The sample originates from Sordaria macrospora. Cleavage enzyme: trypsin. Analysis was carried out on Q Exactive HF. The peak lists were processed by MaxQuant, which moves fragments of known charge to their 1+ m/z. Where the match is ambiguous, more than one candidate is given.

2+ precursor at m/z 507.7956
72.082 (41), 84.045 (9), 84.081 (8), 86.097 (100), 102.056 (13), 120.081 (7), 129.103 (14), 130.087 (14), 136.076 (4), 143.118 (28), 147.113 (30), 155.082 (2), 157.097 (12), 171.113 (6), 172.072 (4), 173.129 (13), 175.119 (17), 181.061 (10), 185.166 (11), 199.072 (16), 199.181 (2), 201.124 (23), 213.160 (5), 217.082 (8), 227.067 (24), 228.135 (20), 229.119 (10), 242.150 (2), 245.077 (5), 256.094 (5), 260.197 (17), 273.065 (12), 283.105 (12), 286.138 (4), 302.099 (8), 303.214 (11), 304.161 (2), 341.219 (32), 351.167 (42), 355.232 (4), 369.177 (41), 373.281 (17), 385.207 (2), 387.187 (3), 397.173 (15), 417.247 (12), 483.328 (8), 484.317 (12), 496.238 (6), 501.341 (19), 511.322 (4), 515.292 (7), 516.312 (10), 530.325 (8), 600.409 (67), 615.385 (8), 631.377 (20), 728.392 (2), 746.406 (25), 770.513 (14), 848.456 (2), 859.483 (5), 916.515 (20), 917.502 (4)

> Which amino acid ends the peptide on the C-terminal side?
Lysine, K.

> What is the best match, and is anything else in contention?
EDGIVQLIK
ID confidence: 99%

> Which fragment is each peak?
147.113 (y_1+); 260.197 (y_2+); 373.281 (y_3+); 501.341 (y_4+); 600.409 (y_5+); 770.513 (y_7+); 245.077 (b_2+); 302.099 (b_3+); 129.103 (y_1-H2O+); 130.087 (y_1-NH3+); 483.328 (y_4-H2O+); 484.317 (y_4-NH3+); 227.067 (b_2-H2O+); 397.173 (b_4-H2O+); 496.238 (b_5-H2O+); 102.056 (a_1+); 217.082 (a_2+); 143.118 (internal GI-CO); 171.113 (internal GI); 185.166 (internal IV-CO); 213.160 (internal IV); 228.135 (internal VQ); 242.150 (internal QL); 286.138 (internal DGI); 341.219 (internal IVQ); 355.232 (internal QLI); 385.207 (internal DGIV); 72.082 (immonium V); 84.045 (immonium E-H2O); 84.081 (immonium K-NH3); 86.097 (immonium L/I)

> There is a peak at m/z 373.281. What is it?
The peak at m/z 373.281 belongs to y_3+, i.e. the last 3 residues (LIK), charge 1+.